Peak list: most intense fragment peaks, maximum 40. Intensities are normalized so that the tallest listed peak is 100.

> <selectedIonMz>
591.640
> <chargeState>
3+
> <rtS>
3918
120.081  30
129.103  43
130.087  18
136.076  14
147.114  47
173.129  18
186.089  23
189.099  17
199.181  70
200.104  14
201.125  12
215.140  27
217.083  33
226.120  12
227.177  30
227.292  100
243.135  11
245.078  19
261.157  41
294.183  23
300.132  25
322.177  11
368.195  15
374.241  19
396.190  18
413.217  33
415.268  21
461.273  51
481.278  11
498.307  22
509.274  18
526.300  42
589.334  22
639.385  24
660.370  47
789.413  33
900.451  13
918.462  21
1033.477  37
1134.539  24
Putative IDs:
#1 ILGGGQITDEEAQSLNK (99%)
Modified residues: none
Formula: C74H125N21O29
Intensity explained: 73%
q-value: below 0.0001
Neutral mass: 1771.898 Da
Residues the ladder does not order: G3-Q6
Matched peaks: 129.103 = y1-H2O+, 130.087 = y1-NH3+, 147.114 = y1+, 173.129 = internal SL-CO, 186.089 = internal GQ, 199.181 = a2+, 200.104 = internal AQ, 201.125 = internal SL, 215.140 = internal IT, 217.083 = internal TD, 227.177 = b2+, 245.078 = internal DE, 261.157 = y2+, 300.132 = internal GGGQ, 322.177 = y6-NH3++, 374.241 = y3+, 461.273 = y4+, 498.307 = a6+, 509.274 = b6-NH3+, 526.300 = b6+, 589.334 = y5+, 639.385 = b7+, 660.370 = y6+, 789.413 = y7+, 900.451 = y8-H2O+, 918.462 = y8+, 1033.477 = y9+, 1134.539 = y10+

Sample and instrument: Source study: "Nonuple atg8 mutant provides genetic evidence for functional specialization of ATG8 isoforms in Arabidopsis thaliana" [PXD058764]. The sample analysed here came from Arabidopsis thaliana. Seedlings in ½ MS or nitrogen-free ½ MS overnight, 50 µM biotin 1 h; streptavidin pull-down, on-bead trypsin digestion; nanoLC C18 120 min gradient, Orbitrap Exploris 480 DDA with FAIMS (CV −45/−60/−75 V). For digestion, trypsin was used. Instrument: Orbitrap Exploris 480; fragmentation: HCD.